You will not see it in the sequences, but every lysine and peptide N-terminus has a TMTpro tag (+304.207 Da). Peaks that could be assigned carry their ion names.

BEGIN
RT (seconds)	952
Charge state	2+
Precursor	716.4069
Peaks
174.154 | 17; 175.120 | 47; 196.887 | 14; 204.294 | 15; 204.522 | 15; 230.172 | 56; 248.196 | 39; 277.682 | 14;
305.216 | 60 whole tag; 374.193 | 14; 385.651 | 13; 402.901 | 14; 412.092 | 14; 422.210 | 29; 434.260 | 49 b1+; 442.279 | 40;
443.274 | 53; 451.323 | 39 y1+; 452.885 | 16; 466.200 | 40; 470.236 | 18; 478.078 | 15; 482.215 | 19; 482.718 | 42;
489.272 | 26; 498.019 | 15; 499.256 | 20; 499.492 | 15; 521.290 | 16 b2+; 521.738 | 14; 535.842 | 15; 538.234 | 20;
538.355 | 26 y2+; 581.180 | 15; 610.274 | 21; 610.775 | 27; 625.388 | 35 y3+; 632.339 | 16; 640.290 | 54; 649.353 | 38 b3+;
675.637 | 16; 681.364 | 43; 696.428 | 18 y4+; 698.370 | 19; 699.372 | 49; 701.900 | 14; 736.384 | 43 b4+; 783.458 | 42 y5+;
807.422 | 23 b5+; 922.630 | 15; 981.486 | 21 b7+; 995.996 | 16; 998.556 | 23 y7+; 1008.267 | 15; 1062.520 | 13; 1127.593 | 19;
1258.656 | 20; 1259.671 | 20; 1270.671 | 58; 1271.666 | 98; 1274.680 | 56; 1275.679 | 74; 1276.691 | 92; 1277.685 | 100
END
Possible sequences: {"ESQSASSK": 0.99}
Mods: only the fixed ones
Elemental formula: C47[13C]14H104N12[15N]4O22
Precursor mass error: +9.1 ppm
Taxon: Mus musculus
Observed mass: 1430.799 Da
Stretches of unproven order: none

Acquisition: The biological source of the sample is Mus musculus. Recorded for this sample: run type: fraction series; material: cerebellum; fraction: 54. Peptides were produced with trypsin as the protease. Fragmentation by HCD; spectra measured on Orbitrap Exploris 480.